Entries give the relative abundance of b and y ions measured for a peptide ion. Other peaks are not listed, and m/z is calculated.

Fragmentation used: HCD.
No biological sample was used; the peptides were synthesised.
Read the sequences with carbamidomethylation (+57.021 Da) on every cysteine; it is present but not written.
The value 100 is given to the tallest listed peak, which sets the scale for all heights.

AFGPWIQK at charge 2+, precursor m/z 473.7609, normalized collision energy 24
[147.113, 8] "y1"
[219.113, 28] "b2"
[275.171, 5] "y2"
[276.134, 8] "b3"
[336.197, 10] "y5^2+"
[364.708, 22] "y6^2+"
[388.255, 3] "y3"
[438.242, 15] "y7^2+"
[574.335, 4] "y4"
[671.388, 16] "y5"
[728.409, 100] "y6"
[800.409, 3] "b7"
[875.477, 4] "y7"

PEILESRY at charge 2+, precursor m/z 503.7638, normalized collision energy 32
[182.081, 7] "y1"
[227.103, 84] "b2"
[334.174, 1] "y5^2+"
[340.187, 21] "b3"
[413.227, 3] "b7^2+"
[425.214, 26] "y3"
[453.271, 3] "b4"
[554.257, 29] "y4"
[582.313, 1] "b5"
[667.341, 70] "y5"
[780.425, 100] "y6"
[909.468, 66] "y7"

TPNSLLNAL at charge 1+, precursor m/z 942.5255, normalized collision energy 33
[132.102, 1] "y1"
[199.108, 35] "b2"
[203.139, 4] "y2"
[313.151, 18] "b3"
[317.182, 7] "y3"
[400.183, 100] "b4"
[430.266, 4] "y4"
[513.267, 72] "b5"
[543.350, 1] "y5"
[626.351, 33] "b6"
[740.394, 20] "b7"
[811.431, 19] "b8"
[841.478, 5] "y8"

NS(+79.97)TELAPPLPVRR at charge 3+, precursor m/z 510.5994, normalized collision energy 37
[175.119, 19] "y1"
[264.174, 9] "y4^2+"
[282.049, 3] "b2"
[320.716, 2] "y5^2+"
[369.243, 19] "y6^2+"
[417.769, 100] "y7^2+"
[453.288, 40] "y8^2+"
[509.830, 30] "y9^2+"
[527.341, 23] "y4"
[574.351, 22] "y10^2+"
[624.875, 8] "y11^2+"
[640.425, 4] "y5"
[737.478, 16] "y6"
[834.531, 12] "y7"
[905.568, 3] "y8"

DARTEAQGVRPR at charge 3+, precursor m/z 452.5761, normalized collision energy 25
[272.172, 10] "y2"
[386.683, 10] "b7^2+"
[392.233, 100] "y7^2+"
[507.278, 60] "y9^2+"
[542.778, 20] "b10^2+"
[573.263, 50] "b5"
[644.300, 20] "b6"

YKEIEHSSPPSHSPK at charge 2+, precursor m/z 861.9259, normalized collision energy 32
[244.166, 100] "y2"
[292.166, 30] "b2"
[331.198, 48] "y3"
[421.208, 31] "b3"
[652.341, 34] "y6"
[663.335, 21] "b5"
[716.347, 28] "y13^2+"
[740.347, 27] "b13^2+"
[749.394, 84] "y7"
[800.394, 44] "b6"
[836.426, 27] "y8"
[887.426, 21] "b7"
[923.458, 44] "y9"
[974.458, 37] "b8"
[1060.517, 75] "y10"
[1189.560, 42] "y11"
[1392.654, 18] "b12"
[1479.686, 25] "b13"

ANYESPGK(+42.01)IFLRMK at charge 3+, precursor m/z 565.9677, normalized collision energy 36
[147.113, 10] "y1"
[186.087, 35] "b2"
[278.153, 6] "y2"
[347.707, 2] "y5^2+"
[349.151, 3] "b3"
[434.254, 18] "y3"
[489.302, 9] "y7^2+"
[517.813, 10] "y8^2+"
[547.338, 16] "y4"
[566.339, 100] "y9^2+"
[609.855, 51] "y10^2+"
[674.376, 6] "y11^2+"
[694.407, 62] "y5"
[755.908, 8] "y12^2+"
[807.491, 49] "y6"
[977.596, 11] "y7"
[1034.618, 34] "y8"
[1131.671, 31] "y9"
[1218.703, 11] "y10"
[1347.745, 2] "y11"

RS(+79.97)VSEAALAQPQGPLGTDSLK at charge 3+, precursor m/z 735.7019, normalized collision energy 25
[147.113, 2] "y1"
[347.229, 1] "y3"
[391.166, 14] "b7^2+"
[415.735, 3] "y8^2+"
[444.245, 2] "y9^2+"
[447.708, 35] "b8^2+"
[462.256, 1] "y4"
[483.226, 28] "b9^2+"
[547.255, 3] "b10^2+"
[556.801, 100] "y11^2+"
[595.782, 2] "b11^2+"
[620.325, 8] "y6"
[620.830, 6] "y12^2+"
[639.250, 2] "b5"
[688.322, 3] "b13^2+"
[710.287, 8] "b6"
[712.891, 1] "y14^2+"
[781.324, 52] "b7"
[830.462, 10] "y8"
[887.483, 21] "y9"
[894.408, 28] "b8"
[965.445, 20] "b9"
[1015.542, 4] "y10"
[1093.504, 39] "b10"
[1112.595, 95] "y11"
[1240.653, 4] "y12"
[1311.690, 2] "y13"

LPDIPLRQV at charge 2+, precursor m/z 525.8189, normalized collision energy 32
[118.086, 1] "y1"
[211.144, 4] "b2"
[306.695, 3] "y5^2+"
[326.171, 34] "b3"
[363.237, 1] "y6^2+"
[402.246, 2] "y3"
[439.255, 4] "b4"
[469.277, 25] "y8^2+"
[515.330, 3] "y4"
[612.383, 100] "y5"
[725.467, 22] "y6"
[840.494, 28] "y7"
[937.547, 13] "y8"

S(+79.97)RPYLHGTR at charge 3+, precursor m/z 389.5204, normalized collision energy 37
[175.119, 44] "y1"
[235.627, 45] "y4^2+"
[276.167, 7] "y2"
[292.169, 2] "y5^2+"
[324.107, 3] "b2"
[333.188, 100] "y3"
[373.701, 2] "y6^2+"
[421.160, 3] "b3"
[422.227, 4] "y7^2+"
[470.247, 56] "y4"
[583.331, 10] "y5"
[584.223, 2] "b4"
[746.394, 5] "y6"